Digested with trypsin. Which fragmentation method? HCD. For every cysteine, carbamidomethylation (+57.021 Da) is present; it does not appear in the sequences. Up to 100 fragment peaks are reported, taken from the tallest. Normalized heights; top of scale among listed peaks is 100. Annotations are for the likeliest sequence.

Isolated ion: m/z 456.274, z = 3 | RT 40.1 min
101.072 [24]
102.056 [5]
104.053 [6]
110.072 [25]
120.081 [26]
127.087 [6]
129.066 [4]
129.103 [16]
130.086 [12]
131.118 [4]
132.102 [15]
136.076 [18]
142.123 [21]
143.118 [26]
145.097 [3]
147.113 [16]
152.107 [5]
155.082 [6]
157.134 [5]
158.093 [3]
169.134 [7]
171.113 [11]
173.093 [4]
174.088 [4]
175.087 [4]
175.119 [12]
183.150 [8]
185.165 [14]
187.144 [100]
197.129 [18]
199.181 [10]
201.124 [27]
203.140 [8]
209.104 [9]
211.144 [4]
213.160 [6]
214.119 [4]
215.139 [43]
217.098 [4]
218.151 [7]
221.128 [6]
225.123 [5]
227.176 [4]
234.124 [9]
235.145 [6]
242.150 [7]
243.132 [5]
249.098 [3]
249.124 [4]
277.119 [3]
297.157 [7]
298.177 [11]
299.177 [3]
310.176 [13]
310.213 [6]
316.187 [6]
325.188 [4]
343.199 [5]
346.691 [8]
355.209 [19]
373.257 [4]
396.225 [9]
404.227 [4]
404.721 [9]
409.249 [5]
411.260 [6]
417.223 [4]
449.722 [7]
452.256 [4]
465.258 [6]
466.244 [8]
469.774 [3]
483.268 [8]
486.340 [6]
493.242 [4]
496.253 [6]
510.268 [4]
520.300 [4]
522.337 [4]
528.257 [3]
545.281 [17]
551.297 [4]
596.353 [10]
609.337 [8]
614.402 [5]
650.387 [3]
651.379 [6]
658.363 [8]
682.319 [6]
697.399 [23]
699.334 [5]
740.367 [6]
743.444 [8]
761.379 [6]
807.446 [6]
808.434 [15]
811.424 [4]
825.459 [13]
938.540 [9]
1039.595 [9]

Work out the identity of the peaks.
y1 (147.11), y2 (218.15), y3 (355.21), y4 (483.27), y5 (596.35), y6 (697.40), y7 (825.46), y8 (938.54), y8++ (469.77), y9 (1039.60), y9++ (520.30), b2 (215.14), y1-H2O (129.10), y1-NH3 (130.09), y2-NH3 (201.12), y4-H2O (465.26), y4-NH3 (466.24), y7-H2O (807.45), y7-NH3 (808.43), y7-H2O++ (404.23), y7-NH3++ (404.72), b2-H2O (197.13), b3-H2O (310.21), b4-H2O (411.26), a2 (187.14), internal HA (209.10), internal LQ (242.15), internal TLT-H2O (298.18), internal TLT (316.19), internal TLQ-H2O (325.19), internal TLQ (343.20), Imm-Q (101.07), Imm-H (110.07)

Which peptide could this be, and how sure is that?
ITLTLQTLQHAK
Estimated confidence: secure

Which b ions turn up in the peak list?
b2.

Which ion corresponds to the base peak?
Ion: a2. m/z: 187.144. Corresponds to the first 2 residues (IT), charge 1+, minus CO.

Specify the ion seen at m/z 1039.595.
That's y9 at m/z 1039.595, in other words the last 9 residues (TLQTLQHAK), charge 1+.